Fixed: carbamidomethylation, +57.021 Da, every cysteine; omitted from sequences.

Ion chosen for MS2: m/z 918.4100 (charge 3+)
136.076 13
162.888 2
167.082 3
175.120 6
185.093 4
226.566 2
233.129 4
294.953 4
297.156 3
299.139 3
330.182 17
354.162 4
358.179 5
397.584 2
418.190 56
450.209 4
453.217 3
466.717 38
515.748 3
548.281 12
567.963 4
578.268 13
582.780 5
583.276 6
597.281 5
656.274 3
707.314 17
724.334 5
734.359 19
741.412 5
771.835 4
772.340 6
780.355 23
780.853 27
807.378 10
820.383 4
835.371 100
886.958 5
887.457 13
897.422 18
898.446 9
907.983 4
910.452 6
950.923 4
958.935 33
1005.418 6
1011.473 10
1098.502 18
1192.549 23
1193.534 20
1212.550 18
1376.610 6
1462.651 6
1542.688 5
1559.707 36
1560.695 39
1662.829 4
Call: (ac)-AGGSHQEQPPYPSYNSNYWNSTAR (prob. 90%)
Modified residues: acetylation on the N-terminus
Monoisotopic mass: 2752.1902 Da
Explained intensity: 38%
Cleavages seen: 10 of 23
Protein match: BAG family molecular chaperone regulator 4 (BAG4, O95429)
Protein's organism: Homo sapiens
Precursor neutral mass: 2752.208 Da
Fragment assignments:
1559.707 → y13
958.935 → y16(2+)
780.853 → y13(2+) isotope
780.355 → y13(2+)
734.359 → y6
1212.550 → y10
1098.502 → y9
897.422 → y7
330.182 → y3-NH3
136.076 → imm Y
548.281 → y5
1011.473 → y8
1462.651 → y12
772.340 → y13-NH3(2+) isotope
175.120 → y1
358.179 → PPY internal
1542.688 → y13-NH3
771.835 → y13-NH3(2+)

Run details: Sample origin: Homo sapiens. The proteins had been digested by trypsin. Ions fragmented via HCD.